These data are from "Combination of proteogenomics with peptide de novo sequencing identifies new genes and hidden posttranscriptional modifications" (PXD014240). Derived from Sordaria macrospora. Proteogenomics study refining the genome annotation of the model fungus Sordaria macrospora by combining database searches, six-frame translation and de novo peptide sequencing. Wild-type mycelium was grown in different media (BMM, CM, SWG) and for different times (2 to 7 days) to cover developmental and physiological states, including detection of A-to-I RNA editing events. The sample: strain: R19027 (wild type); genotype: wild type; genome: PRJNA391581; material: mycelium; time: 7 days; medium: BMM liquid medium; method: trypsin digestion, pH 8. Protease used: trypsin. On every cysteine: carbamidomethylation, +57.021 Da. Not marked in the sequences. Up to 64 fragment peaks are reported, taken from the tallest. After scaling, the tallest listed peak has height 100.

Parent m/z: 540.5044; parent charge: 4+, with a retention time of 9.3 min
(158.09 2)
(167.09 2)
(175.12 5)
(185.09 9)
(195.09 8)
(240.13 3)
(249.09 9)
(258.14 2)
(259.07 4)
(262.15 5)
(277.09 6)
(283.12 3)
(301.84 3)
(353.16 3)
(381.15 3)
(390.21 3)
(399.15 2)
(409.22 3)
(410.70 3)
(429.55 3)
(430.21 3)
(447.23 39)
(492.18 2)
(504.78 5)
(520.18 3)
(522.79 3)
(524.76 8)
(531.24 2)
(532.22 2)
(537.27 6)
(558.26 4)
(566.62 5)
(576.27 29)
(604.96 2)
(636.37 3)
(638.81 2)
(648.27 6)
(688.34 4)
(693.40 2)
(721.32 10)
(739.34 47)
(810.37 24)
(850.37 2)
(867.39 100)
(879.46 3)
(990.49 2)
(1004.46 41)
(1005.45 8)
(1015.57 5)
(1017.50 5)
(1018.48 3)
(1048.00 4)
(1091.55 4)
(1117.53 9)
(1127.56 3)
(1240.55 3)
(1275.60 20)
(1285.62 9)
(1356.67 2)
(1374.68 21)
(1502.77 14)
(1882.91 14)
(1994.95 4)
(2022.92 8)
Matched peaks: 175.12 (y1); 262.15 (y2); 390.21 (y3); 447.23 (y4); 576.27 (y5); 739.34 (y6); 810.37 (y7); 867.39 (y8); 1004.46 (y9); 1117.53 (y10); 1275.60 (y12); 1374.68 (y13); 1502.77 (y14); 1882.91 (y18); 277.09 (b2); 158.09 (y1-NH3); 430.21 (y4-NH3); 558.26 (y5-H2O); 721.32 (y6-H2O); 850.37 (y8-NH3); 1356.67 (y13-H2O); 259.07 (b2-H2O); 399.15 (b4-CH4SO); 1091.55 (b11-CH4SO); 1285.62 (b13-CH4SO); 249.09 (a2); 167.09 (int. GH-CO); 195.09 (int. GH); 240.13 (int. VSA-H2O); 258.14 (int. VSA); 381.15 (int. ADGH); 409.22 (int. SALH)
Likeliest peptide: M(ox)EADGHKVSALHGAYEGQSR (0.99)
Modified residues: oxidation on M1; Chemical formula: C89H139N29O32S; Explained intensity: 78%; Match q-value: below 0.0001; Source protein: RNA helicase (SMACR_03227, A0A8S8ZZ79); Position in protein: 334-353; Neutral mass: 2157.988 Da; Residues whose order the peaks leave open: M1-E2, A3-H6, S9-A10